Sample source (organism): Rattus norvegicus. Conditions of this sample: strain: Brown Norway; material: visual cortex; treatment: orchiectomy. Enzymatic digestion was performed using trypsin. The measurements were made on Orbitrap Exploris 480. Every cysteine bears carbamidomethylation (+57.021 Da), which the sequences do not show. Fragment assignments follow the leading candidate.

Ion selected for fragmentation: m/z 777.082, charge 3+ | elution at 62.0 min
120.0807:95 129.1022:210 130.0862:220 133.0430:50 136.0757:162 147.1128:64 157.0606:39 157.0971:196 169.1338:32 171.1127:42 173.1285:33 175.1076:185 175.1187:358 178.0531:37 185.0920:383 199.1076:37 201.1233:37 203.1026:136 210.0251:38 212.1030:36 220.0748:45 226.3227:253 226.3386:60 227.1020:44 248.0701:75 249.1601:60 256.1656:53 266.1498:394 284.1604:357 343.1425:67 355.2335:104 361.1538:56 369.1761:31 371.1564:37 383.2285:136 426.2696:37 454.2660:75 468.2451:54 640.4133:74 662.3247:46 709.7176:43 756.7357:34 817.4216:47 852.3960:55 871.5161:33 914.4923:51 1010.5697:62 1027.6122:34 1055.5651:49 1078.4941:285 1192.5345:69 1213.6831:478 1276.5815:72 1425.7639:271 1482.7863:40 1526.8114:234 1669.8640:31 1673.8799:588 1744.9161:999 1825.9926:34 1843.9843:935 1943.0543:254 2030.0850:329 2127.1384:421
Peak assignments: imm(F) = 120.0807, internal-VG-CO = 129.1022, internal-VG = 157.0971, internal-VA = 171.1127, a2 = 175.1076, y1 = 175.1187, b2-H2O = 185.0920, internal-TP = 199.1076, b2 = 203.1026, internal-PSV-H2O = 266.1498, internal-PSV = 284.1604, b4-H2O = 369.1761, internal-TPDG = 371.1564, internal-PSVV = 383.2285, internal-PSVVA = 454.2660, b5-H2O = 468.2451, y20+++ = 709.7176, y8 = 871.5161, y9 = 1027.6122, y20-NH3++ = 1055.5651, y11 = 1213.6831, y13 = 1425.7639, y14 = 1526.8114, y15 = 1673.8799, y16 = 1744.9161, y17 = 1843.9843, y18 = 1943.0543, y19 = 2030.0850, y20 = 2127.1384
Sequences that fit:
1. TTPSVVAFTPDGERLVGMPAKR | 99%
Explained intensity: 75%; Source protein: Stress-70 protein, mitochondrial (Hspa9, P48721); Residues: 86-107; Organism: Rattus norvegicus
Probably mixed in: CSLNPEWNETFR/2 at m/z 776.85, with b2 = 248.0701, b3 = 361.1538, y6 = 852.3960, y8 = 1078.4941, y9 = 1192.5345